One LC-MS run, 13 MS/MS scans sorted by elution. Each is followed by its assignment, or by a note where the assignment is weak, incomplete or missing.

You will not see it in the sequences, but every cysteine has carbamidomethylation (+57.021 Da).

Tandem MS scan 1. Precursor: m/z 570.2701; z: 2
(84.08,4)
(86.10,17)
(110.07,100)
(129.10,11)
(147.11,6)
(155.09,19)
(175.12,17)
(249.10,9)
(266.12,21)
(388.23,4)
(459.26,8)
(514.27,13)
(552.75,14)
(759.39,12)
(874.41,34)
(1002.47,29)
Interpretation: HQDNWAAAAR [99%]
Intensity explained: 73%
Cleavages seen: 6 of 9
Protein's organism: Pseudomonas putida
Peak identities: 175.12: y1 | 388.23: y4 | 459.26: y5 | 759.39: y7 | 874.41: y8 | 1002.47: y9 | 266.12: b2 | 249.10: b2-NH3 | 110.07: immonium H

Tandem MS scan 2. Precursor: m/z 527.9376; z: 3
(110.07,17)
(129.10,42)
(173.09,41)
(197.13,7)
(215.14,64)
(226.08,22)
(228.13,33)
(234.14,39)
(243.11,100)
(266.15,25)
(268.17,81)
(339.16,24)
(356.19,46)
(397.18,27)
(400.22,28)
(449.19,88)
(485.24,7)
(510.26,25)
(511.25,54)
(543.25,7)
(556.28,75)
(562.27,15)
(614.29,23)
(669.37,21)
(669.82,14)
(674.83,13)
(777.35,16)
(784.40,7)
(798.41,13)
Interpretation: RGAAEAIEAVAHGDSK [90%]
Intensity explained: 27%
Cleavages seen: 7 of 15
Protein's organism: Pseudomonas putida
Peak identities: 234.14: y2 | 543.25: y5 | 614.29: y6 | 784.40: y8 | 485.24: b5 | 556.28: b6 | 669.37: b7 | 798.41: b8 | 674.83: b14 2+ | 129.10: y1-H2O | 110.07: immonium H

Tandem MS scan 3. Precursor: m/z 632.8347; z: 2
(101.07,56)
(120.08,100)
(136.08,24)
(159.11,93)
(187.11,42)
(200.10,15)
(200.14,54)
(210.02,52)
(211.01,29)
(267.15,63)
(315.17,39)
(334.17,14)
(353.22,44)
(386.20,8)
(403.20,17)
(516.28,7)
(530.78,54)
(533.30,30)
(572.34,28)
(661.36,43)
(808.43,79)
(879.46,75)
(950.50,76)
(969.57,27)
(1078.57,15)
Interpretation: SVQAAFQSAVTR [99%]
Intensity explained: 68%
Cleavages seen: 6 of 11
Protein's organism: Pseudomonas putida
Peak identities: 533.30: y5 | 661.36: y6 | 808.43: y7 | 879.46: y8 | 950.50: y9 | 1078.57: y10 | 187.11: b2 | 315.17: b3 | 386.20: b4 | 516.28: y5-NH3 | 530.78: y10-H2O 2+ | 159.11: a2 | 200.10: int. QA | 101.07: immonium Q | 120.08: immonium F

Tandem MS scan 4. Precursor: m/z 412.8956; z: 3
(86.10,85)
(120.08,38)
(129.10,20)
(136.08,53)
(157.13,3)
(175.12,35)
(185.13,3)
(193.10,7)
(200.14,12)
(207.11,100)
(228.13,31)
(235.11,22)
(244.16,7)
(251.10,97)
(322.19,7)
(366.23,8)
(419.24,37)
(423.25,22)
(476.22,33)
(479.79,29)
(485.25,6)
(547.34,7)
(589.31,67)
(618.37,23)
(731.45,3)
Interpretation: DYLNLAKPFR [99%]
Intensity explained: 65%
Cleavages seen: 8 of 9
Protein's organism: Pseudomonas putida
Peak identities: 175.12: y1 | 322.19: y2 | 419.24: y3 | 547.34: y4 | 618.37: y5 | 731.45: y6 | 366.23: y6 2+ | 423.25: y7 2+ | 479.79: y8 2+ | 251.10: a2 | 157.13: int. LA-CO | 185.13: int. LA | 200.14: int. AK | 228.13: int. LN | 86.10: immonium L/I | 120.08: immonium F | 136.08: immonium Y

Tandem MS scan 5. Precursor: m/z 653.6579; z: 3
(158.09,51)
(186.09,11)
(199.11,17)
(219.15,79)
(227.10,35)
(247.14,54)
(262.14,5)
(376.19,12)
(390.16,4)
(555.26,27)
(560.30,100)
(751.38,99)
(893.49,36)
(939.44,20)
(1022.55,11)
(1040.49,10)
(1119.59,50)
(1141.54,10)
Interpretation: FVILDTETTGMPVGEGHR [90%]
Intensity explained: 57%
Cleavages seen: 6 of 17
Protein's organism: Pseudomonas putida
Peak identities: 555.26: y5 | 751.38: y7 | 376.19: y7 2+ | 939.44: y9 | 1040.49: y10 | 1141.54: y11 | 247.14: b2 | 158.09: y1-NH3 | 219.15: a2

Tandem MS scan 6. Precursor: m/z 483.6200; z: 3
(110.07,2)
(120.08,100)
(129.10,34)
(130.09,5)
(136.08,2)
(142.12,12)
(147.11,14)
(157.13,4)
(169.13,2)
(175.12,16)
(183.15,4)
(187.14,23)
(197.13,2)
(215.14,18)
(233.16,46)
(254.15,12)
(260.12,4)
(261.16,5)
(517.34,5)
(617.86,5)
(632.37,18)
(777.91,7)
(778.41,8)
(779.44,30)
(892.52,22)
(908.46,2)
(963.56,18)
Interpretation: ITGTLALFDITKR [70%]; LTGTLALFDITKR [25%]
The sequence fits with Ile and with Leu.
Peak identities for the first candidate: 175.12: y1 | 517.34: y4 | 632.37: y5 | 779.44: y6 | 892.52: y7 | 963.56: y8 | 617.86: y11 2+ | 215.14: b2 | 197.13: b2-H2O | 254.15: b3-H2O | 187.14: a2 | 233.16: int. LF-CO | 260.12: int. TGT | 261.16: int. LF | 120.08: immonium F

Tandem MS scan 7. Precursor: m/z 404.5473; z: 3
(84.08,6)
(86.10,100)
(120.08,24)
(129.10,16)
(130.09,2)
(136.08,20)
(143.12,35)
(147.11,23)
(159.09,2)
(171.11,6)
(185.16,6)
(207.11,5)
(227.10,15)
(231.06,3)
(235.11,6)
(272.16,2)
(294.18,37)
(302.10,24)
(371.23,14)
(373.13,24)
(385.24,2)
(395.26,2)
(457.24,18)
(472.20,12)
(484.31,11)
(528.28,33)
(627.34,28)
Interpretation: AVDDAIVAYFK [99%]
Intensity explained: 83%
Cleavages seen: 7 of 10
Protein's organism: Pseudomonas putida
Peak identities: 147.11: y1 | 294.18: y2 | 457.24: y3 | 528.28: y4 | 627.34: y5 | 171.11: b2 | 472.20: b5 | 129.10: y1-H2O | 130.09: y1-NH3 | 143.12: a2 | 207.11: int. AY-CO | 231.06: int. DD | 235.11: int. AY | 302.10: int. DDA | 84.08: immonium K-NH3 | 86.10: immonium L/I | 120.08: immonium F | 136.08: immonium Y

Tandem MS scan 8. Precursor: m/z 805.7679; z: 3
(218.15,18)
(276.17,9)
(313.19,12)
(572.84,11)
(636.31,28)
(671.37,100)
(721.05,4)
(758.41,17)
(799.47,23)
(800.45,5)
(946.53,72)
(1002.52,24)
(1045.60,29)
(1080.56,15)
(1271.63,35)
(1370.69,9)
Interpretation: AALGVDKIDSWDVVFKPENIAK [90%]
Intensity explained: 98%
Cleavages seen: 9 of 21
Protein's organism: Pseudomonas putida
Peak identities: 218.15: y2 | 671.37: y6 | 799.47: y7 | 946.53: y8 | 1045.60: y9 | 572.84: y10 2+ | 1002.52: y17 2+ | 1080.56: y19 2+ | 313.19: b4 | 1271.63: b12 | 636.31: b12 2+ | 1370.69: b13 | 758.41: y13-NH3 2+ | 276.17: int. FK

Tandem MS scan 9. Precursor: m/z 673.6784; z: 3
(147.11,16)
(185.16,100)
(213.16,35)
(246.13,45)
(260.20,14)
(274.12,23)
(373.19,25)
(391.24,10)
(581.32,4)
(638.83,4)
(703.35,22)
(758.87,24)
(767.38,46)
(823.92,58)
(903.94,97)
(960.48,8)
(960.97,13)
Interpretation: VLCLQEDSADRVIEMLK [99%]
Intensity explained: 100%
Cleavages seen: 10 of 16
Protein's organism: Pseudomonas putida
Peak identities: 147.11: y1 | 260.20: y2 | 391.24: y3 | 581.32: y10 2+ | 638.83: y11 2+ | 703.35: y12 2+ | 767.38: y13 2+ | 823.92: y14 2+ | 903.94: y15 2+ | 960.48: y16 2+ | 213.16: b2 | 373.19: b3 | 758.87: y13-NH3 2+ | 185.16: a2 | 246.13: int. LC-CO | 274.12: int. LC | 960.97: y16 2+ isotope

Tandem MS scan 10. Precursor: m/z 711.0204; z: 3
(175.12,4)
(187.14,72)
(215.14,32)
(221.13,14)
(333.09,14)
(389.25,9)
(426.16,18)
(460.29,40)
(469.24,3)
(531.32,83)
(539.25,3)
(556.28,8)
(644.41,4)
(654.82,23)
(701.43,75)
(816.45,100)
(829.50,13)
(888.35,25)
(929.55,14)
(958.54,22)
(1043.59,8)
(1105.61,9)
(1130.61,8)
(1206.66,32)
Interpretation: QGAEGLCGDLSNLDGLAATIR [99%]
Intensity explained: 82%
Cleavages seen: 12 of 20
Protein's organism: Pseudomonas putida
Peak identities: 175.12: y1 | 389.25: y3 | 460.29: y4 | 531.32: y5 | 644.41: y6 | 701.43: y7 | 816.45: y8 | 929.55: y9 | 1043.59: y10 | 1130.61: y11 | 556.28: b6 | 888.35: b9 | 426.16: b5-NH3 | 539.25: b6-NH3 | 187.14: int. TI-CO | 215.14: int. TI | 333.09: int. CGD

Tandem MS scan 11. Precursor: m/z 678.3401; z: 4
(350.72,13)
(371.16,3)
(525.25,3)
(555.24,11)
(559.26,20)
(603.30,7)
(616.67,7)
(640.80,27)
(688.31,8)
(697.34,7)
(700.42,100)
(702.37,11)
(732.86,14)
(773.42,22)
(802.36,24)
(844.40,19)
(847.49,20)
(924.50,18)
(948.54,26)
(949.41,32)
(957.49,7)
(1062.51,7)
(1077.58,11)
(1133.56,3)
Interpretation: IAPSPTGDPHVGTAYIALFNYCFAK [90%]
Intensity explained: 25%
Cleavages seen: 7 of 24
Protein's organism: Pseudomonas putida
Peak identities: 525.25: y4 | 688.31: y5 | 802.36: y6 | 949.41: y7 | 1062.51: y8 | 1133.56: y9 | 732.86: b15 2+ | 371.16: int. PTGD | 555.24: int. PSPTGD
Looks chimeric with: SKEDVVEGLETFPETLLK, 3+, precursor 678.69. Ions: 700.42: y6 | 844.40: b8 | 847.49: y7 | 948.54: y8 | 957.49: b9 | 1077.58: y9

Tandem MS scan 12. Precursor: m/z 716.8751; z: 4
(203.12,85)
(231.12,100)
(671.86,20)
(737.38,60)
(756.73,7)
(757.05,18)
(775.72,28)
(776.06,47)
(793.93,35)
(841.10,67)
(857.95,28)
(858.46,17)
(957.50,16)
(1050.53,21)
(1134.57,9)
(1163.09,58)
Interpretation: MVIPVGPAGEAQQLMLIVREEHGFSR [90%]
Intensity explained: 94%
Cleavages seen: 10 of 25
Protein's organism: Pseudomonas putida
Peak identities: 671.86: y11 2+ | 737.38: y12 2+ | 793.93: y13 2+ | 857.95: y14 2+ | 957.50: y16 2+ | 1050.53: y18 2+ | 1134.57: y20 2+ | 756.73: y20 3+ | 1163.09: y21 2+ | 775.72: y21 3+ | 841.10: y23 3+ | 231.12: b2 | 203.12: a2 | 776.06: y21 3+ isotope

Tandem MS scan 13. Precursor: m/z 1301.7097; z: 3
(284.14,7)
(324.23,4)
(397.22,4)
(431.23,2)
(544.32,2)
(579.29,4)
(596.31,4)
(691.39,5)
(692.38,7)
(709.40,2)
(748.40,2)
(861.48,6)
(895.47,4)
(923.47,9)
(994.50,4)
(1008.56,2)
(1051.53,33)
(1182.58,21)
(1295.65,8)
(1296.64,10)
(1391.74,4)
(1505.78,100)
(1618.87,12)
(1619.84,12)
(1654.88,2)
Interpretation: QAPWILWITDLSIKDPFFILPIIMGATMFIQQR [90%]
Intensity explained: 91%
Cleavages seen: 14 of 32
Protein's organism: Pseudomonas putida
Peak identities: 431.23: y3 | 544.32: y4 | 691.39: y5 | 923.47: y7 | 994.50: y8 | 1051.53: y9 | 1182.58: y10 | 1295.65: y11 | 1505.78: y13 | 1618.87: y14 | 596.31: b5 | 709.40: b6 | 895.47: b7 | 1008.56: b8 | 579.29: b5-NH3 | 692.38: b6-NH3 | 284.14: int. PW | 324.23: int. ILP | 397.22: int. PWI | 1296.64: y11 isotope

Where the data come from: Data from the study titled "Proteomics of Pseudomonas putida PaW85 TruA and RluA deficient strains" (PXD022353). The sample comes from Pseudomonas putida KT2440. The sample: strain: PaW85 (KT2440 isogenic); material: whole cells; genotype: rluA deletion; medium: M9 glucose + casamino acids; time: mid-log phase. Proteins were cut into peptides with trypsin. MS instrument: LTQ Orbitrap XL.